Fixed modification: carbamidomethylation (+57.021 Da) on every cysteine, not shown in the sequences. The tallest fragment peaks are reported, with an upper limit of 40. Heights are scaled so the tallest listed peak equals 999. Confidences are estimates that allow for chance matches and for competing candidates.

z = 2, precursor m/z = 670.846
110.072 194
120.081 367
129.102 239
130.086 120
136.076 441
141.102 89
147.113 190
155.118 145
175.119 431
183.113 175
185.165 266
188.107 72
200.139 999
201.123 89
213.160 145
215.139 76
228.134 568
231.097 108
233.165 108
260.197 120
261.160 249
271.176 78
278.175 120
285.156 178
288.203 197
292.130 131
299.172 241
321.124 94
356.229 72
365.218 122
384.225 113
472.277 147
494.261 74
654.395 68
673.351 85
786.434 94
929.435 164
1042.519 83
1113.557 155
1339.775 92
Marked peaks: 147.113 [y1], 365.218 [y3], 494.261 [y4], 929.435 [y8], 1042.519 [y9], 1113.557 [y10], 228.134 [b2], 299.172 [b3], 129.102 [y1-18], 130.086 [y1-17], 201.123 [y2-17], 200.139 [a2], 271.176 [a3], 120.081 [F immonium]
Rank 1: NIALSNSFEFAK
Reliability: firm, 99%
Modified residues: none
Formula: C61H93N15O19
Calculated mass: 1339.6772 Da
Intensity explained: 47%
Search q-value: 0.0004
Residues whose order the peaks leave open: N1-I2, S5-F8, F10-A11

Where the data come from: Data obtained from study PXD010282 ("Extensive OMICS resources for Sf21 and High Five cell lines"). Organisms in this study: Spodoptera frugiperda and Trichoplusia ni. Sample conditions: strain: Sf21; material: cells; extract: tryptic peptides, high pH reversed-phase prefractionated; method: MaxQuant Andromeda peak list, HCD FTMS. The protease here was trypsin. The software merged each recognised isotope cluster into one peak at charge 1.